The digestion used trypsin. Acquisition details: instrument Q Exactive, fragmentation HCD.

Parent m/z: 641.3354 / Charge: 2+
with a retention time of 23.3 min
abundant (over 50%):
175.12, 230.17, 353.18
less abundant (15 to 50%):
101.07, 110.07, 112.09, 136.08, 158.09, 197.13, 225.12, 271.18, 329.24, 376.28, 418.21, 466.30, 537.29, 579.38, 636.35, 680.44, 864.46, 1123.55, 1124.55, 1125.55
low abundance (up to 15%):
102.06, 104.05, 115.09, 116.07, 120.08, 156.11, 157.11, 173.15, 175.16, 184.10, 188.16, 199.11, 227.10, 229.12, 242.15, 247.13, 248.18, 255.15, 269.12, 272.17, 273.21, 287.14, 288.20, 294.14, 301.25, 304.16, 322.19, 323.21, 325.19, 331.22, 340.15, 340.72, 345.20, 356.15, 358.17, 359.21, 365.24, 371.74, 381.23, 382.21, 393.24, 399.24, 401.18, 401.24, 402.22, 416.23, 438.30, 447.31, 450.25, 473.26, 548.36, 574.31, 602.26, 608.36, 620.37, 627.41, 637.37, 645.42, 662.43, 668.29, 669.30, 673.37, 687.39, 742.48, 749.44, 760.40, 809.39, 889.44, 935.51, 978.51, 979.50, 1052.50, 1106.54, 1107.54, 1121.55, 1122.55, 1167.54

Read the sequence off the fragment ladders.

The neutral mass of the precursor (m/z 641.3354, 2+) is 1280.656 Da.

y series (read from the C-terminus; start 19.018, water plus a proton):
y1 175.12: +156.10 = R
y2 304.16: +129.04 = E
y3 418.21: +114.05 = N
y? 889.44: +471.23 = an unread stretch
Interval from the last y ion to the full peptide (MH+): 392.22 = Y with the terminal +229.16

b ions, from the N-terminus, starting at a proton (1.007):
b1 393.24: +392.23 = Y with the terminal +229.16
b2 450.25: +57.01 = G
b3 537.29: +87.04 = S
b5 749.44: +212.15 = tentatively L/I + V, order unknown
b6 864.46: +115.02 = D
b7 978.51: +114.05 = N
What remains between the final b ion and the whole peptide (MH+, less water)? 285.14 = tentatively E + R, or V + W, order unknown

These singly charged ions give only part of the sequence: [+229.1629]-YGS<212.15>DNER.

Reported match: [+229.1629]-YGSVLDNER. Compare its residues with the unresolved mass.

212.15: VL, 212.152 by calculation
The peptide's calculated mass is 1280.656 Da.

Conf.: 99%
Matched peaks: [(175.12, "y1"), (304.16, "y2"), (418.21, "y3"), (889.44, "y8"), (393.24, "b1"), (450.25, "b2"), (537.29, "b3"), (749.44, "b5"), (864.46, "b6"), (978.51, "b7"), (157.11, "y1-18"), (158.09, "y1-17"), (287.14, "y2-17"), (401.18, "y3-17"), (365.24, "a1"), (102.06, "imm E"), (112.09, "imm R-17"), (136.08, "imm Y"), (230.17, "cleaved tag")]